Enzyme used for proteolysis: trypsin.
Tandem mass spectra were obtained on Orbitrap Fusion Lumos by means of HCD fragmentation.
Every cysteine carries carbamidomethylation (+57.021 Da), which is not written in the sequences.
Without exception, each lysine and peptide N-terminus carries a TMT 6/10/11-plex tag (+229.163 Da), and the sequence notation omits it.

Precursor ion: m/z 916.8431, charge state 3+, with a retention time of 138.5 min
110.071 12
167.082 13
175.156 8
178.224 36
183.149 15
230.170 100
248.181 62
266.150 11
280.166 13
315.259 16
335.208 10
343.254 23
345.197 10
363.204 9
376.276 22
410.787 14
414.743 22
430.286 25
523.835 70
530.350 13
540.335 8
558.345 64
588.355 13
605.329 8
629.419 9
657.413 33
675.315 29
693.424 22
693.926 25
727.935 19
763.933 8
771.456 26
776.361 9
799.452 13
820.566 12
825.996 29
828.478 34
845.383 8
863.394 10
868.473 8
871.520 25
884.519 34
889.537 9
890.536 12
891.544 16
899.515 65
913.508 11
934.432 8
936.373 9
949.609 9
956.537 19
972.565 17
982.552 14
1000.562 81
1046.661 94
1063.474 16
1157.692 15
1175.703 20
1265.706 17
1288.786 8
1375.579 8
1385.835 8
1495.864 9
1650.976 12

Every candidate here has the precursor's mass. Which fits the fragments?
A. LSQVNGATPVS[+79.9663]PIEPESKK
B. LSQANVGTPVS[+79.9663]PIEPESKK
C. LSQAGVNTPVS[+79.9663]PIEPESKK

A fits best.

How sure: secure, 99%
Peaks accounted for: 230.170 is cleaved tag, 315.259 is a1, 343.254 is b1, 376.276 is y1, 410.787 is y3++, 430.286 is b2, 523.835 is y5++, 530.350 is a3, 540.335 is b3-H2O, 558.345 is b3, 588.355 is y6++, 629.419 is a4, 657.413 is b4, 693.424 is y8++, 693.926 is y8++ isotope, 727.935 is y9-H3PO4++, 771.456 is b5, 820.566 is y3, 825.996 is y11-H3PO4++, 828.478 is b6, 871.520 is a7, 899.515 is b7, 949.609 is y4, 972.565 is a8, 982.552 is b8-H2O, 1000.562 is b8, 1046.661 is y5, 1157.692 is y6-H2O, 1175.703 is y6, 1265.706 is b11-H3PO4, 1288.786 is y7, 1385.835 is y8, 1650.976 is y11-H3PO4